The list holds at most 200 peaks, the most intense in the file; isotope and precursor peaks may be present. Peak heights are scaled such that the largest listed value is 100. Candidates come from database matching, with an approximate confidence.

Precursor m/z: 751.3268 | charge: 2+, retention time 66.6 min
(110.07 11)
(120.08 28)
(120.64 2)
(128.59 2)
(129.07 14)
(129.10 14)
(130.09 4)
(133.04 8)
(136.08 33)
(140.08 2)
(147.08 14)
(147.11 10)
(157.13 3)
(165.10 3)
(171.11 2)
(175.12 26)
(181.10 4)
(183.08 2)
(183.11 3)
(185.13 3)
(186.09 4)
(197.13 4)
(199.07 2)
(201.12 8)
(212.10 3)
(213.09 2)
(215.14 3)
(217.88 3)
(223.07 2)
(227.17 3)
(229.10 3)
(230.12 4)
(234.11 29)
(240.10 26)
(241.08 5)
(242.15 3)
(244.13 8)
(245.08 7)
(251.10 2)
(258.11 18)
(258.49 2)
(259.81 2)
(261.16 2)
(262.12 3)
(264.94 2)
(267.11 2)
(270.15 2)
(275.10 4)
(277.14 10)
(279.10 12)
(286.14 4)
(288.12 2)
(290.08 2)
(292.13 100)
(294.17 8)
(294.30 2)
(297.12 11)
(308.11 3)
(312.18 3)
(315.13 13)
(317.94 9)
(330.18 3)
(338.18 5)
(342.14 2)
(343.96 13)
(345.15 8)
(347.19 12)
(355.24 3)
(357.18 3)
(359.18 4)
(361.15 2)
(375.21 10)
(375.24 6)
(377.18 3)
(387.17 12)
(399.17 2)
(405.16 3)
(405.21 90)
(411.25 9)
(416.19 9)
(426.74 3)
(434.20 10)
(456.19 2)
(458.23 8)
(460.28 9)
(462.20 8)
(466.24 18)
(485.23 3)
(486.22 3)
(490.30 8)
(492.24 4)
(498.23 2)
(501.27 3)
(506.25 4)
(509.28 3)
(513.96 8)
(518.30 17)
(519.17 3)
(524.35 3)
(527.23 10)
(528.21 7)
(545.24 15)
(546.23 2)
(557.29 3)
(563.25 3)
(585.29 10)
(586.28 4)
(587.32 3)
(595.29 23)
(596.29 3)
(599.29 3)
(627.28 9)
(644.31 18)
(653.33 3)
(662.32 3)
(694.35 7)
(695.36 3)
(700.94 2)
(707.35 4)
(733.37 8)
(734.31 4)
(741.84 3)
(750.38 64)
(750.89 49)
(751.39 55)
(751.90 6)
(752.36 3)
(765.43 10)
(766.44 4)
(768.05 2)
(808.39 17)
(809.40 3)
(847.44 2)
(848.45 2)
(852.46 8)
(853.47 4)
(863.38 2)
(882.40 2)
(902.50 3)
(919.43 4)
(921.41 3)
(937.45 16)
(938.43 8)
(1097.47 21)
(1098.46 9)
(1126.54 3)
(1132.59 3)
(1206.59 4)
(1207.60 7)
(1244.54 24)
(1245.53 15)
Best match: EQFC(+57.02)ENVEGAYR [confident, 99%]
PTMs: carbamidomethylation on C4
Elemental formula: C63H92N18O23S
Calculated monoisotopic mass: 1500.6303 Da
Share of listed intensity explained: 32%
Protein match: EGF-like domain-containing protein (NEMVEDRAFT_v1g182469, A7RVN4)
Location: 243-254
Taxon: Nematostella vectensis
Fragment matches:
292.13  internal GAY
136.08  imm. Y
120.08  imm. F
240.10  b2-H2O
175.12  y1
1244.54  y10
595.29  y5
1097.47  y9
258.11  b2
466.24  y4
808.39  y7
937.45  y8
1245.53  y10 M+1
387.17  b3-H2O
133.04  imm. C(cam)
694.35  y6
338.18  y2
241.08  b2-NH3
919.43  y8-H2O
230.12  a2
286.14  internal VEG
809.40  y7 M+1
596.29  y5 M+1
377.18  a3
695.36  y6 M+1
357.18  internal VEGA

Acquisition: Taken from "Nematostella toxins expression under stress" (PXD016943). The origin of the sample is Nematostella vectensis. The sample: material: whole polyps (3 females pooled); strain: North Carolina population; treatment: control (20 °C, normal conditions). Proteins were cut into peptides with trypsin. Acquisition details: instrument Q Exactive, fragmentation HCD.